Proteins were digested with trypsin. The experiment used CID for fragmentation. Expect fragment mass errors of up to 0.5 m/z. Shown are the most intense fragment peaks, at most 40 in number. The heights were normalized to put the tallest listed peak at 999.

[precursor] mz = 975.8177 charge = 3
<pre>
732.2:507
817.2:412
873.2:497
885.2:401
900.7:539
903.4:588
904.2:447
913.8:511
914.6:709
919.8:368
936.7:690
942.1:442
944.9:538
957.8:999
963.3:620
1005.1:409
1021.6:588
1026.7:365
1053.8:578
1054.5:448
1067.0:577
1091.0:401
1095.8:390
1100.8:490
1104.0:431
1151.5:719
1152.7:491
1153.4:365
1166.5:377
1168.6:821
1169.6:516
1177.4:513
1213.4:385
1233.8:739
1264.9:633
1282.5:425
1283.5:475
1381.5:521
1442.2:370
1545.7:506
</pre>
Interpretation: no peptide assigned
Neutral mass: 2924.431 Da